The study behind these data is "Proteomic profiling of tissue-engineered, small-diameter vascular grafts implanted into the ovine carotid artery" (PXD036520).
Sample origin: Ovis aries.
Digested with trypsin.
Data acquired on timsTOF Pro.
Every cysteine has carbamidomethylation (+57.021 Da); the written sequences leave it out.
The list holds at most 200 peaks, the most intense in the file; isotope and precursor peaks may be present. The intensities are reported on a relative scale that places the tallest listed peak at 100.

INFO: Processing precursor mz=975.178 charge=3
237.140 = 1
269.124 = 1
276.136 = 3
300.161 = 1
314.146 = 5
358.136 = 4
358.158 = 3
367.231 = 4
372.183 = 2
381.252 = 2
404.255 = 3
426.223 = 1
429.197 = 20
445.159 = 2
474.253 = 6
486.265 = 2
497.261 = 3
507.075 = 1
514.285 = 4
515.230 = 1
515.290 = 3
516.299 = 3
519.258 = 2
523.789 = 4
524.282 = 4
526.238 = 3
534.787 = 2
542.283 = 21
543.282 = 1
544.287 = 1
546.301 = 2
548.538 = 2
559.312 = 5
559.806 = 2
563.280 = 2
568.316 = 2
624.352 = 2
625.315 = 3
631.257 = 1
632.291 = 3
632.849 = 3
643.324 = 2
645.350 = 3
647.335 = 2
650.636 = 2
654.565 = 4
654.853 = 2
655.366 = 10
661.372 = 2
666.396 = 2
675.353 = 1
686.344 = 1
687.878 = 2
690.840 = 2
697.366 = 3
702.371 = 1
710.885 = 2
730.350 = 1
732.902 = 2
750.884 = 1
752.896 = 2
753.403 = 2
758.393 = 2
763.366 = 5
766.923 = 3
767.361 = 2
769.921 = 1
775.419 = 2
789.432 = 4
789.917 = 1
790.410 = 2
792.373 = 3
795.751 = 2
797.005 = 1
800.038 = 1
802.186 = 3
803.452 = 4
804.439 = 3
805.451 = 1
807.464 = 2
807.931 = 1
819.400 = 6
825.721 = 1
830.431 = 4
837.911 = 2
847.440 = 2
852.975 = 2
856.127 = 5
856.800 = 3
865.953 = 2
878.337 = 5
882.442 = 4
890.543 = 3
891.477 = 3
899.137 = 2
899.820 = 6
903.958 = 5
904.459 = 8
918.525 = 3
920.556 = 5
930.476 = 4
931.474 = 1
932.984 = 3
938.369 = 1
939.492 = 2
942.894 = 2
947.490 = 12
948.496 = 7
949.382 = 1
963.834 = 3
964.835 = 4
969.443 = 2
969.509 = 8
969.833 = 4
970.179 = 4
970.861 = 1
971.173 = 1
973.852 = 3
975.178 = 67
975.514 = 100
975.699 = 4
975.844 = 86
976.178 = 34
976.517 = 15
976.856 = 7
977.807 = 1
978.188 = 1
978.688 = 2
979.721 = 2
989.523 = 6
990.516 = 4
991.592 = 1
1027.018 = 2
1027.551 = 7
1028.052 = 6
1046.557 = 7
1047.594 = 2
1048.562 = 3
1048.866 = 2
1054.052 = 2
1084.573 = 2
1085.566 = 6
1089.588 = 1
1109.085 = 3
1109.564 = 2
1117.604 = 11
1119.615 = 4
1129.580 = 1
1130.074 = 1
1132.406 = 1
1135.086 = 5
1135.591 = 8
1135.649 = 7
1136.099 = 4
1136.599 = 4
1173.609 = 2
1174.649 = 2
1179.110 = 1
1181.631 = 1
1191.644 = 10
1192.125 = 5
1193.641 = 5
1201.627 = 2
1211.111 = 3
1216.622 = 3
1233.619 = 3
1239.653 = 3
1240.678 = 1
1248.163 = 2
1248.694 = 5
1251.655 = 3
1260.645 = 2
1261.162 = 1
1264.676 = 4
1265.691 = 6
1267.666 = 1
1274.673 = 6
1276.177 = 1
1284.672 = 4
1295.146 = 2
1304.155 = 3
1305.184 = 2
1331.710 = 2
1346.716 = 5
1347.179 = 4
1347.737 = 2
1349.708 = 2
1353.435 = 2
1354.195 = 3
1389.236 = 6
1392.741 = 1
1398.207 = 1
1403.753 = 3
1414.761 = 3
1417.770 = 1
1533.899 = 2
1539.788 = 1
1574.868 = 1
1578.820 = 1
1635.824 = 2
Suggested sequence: DLEALLTDKSFIGQQFAVGSHVYSVAK
Confidence in the match: very high
Alternatives: none close
Formula: C133H207N33O41; Bonds covered: 19 of 26; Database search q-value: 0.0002; Measured neutral mass: 2922.512 Da
Assigned peaks: 404.255 y4, 666.396 y6, 803.452 y7, 947.490 y9, 474.253 y9++, 1046.557 y10, 523.789 y10++, 1117.604 y11, 559.312 y11++, 1264.676 y12, 632.849 y12++, 1392.741 y13, 1084.573 y20++, 1135.086 y21++, 1191.644 y22++, 1248.163 y23++, 856.127 y24+++, 358.158 b3, 429.197 b4, 542.283 b5, 655.366 b6, 1233.619 b11, 1346.716 b12, 1403.753 b13, 702.371 b13++, 830.431 b15++, 903.958 b16++, 939.492 b17++, 1129.580 b21++, 1179.110 b22++, 1260.645 b23++, 1304.155 b24++, 1389.236 b26++, 930.476 y9-NH3, 1239.653 y23-NH3++, 1274.673 y24-H2O++, 524.282 b5-H2O, 534.787 b10-H2O++, 1216.622 b11-NH3, 1251.655 b23-H2O++, 1295.146 b24-H2O++, 514.285 a5, 969.509 p-NH3+++, 975.178 p+++, 276.136 internal QF, 314.146 internal GQQ, 543.282 b5 isotope, 904.459 b16++ isotope, 931.474 y9-NH3 isotope, 948.496 y9 isotope, 975.514 p+++ isotope, 975.844 p+++ 2nd isotope, 976.178 p+++ 3rd isotope, 1130.074 b21++ isotope, 1135.591 y21++ isotope, 1136.099 y21++ 2nd isotope, 1136.599 y21++ 3rd isotope